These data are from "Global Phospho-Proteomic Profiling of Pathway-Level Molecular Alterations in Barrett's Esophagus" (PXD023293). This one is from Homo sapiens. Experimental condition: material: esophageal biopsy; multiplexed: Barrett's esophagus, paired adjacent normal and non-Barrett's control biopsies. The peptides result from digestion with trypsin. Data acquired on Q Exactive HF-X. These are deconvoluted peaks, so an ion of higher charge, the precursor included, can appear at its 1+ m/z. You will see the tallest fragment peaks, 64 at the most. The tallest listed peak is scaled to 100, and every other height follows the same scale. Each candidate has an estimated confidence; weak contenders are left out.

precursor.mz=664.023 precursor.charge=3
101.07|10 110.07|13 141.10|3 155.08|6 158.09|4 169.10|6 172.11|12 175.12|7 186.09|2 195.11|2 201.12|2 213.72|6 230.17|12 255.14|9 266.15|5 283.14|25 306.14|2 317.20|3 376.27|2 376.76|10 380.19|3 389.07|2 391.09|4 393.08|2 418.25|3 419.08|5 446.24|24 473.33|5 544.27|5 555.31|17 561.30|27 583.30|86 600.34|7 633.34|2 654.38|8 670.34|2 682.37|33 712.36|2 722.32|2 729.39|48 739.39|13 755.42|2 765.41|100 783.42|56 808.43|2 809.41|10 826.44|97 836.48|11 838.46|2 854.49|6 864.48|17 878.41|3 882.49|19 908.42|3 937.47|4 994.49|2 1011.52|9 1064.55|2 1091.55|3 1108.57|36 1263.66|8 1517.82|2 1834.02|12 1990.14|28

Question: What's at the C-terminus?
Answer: Arginine, R.

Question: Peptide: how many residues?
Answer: It contains 17 residues.

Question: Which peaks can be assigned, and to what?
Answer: 101.07 is immonium Q | 110.07 is immonium H | 141.10 is int(PA-CO) | 155.08 is int(PG) | 158.09 is y1-NH3 | 169.10 is int(PA) | 175.12 is y1 | 186.09 is int(GQ) | 195.11 is int(PP) | 201.12 is int(VT) | 230.17 is cleaved tag | 266.15 is int(PPA) | 283.14 is int(PGQ) | 317.20 is b1 | 380.19 is int(PGQP) | 418.25 is a2 | 446.24 is b2 | 544.27 is y5-NH3 | 555.31 is a3 | 561.30 is y5 | 583.30 is b3 | 654.38 is a4 | 682.37 is b4 | 712.36 is y7-NH3 | 729.39 is y7 | 755.42 is a5 | 765.41 is b5-H2O | 783.42 is b5 | 808.43 is y8-H2O | 809.41 is y8-NH3 | 826.44 is y8 | 854.49 is a6 | 864.48 is b6-H2O | 882.49 is b6 | 937.47 is y9-NH3 | 994.49 is y10-NH3 | 1011.52 is y10 | 1091.55 is y11-NH3 | 1108.57 is y11

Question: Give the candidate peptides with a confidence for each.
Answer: (tmt)-SEHVTVPGQPPAPSTTR
Conf.: very strong
Runners-up: none

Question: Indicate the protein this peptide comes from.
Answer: Beta/gamma crystallin domain-containing protein 2 (CRYBG2, Q8N1P7), residues 410 to 426.

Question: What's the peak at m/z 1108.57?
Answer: m/z 1108.57 = y11; the last 11 residues (PGQPPAPSTTR), charge 1+.

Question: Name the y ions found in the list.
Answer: y1, y5, y7, y8, y10 and y11.

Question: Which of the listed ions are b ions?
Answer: b1, b2, b3, b4, b5 and b6.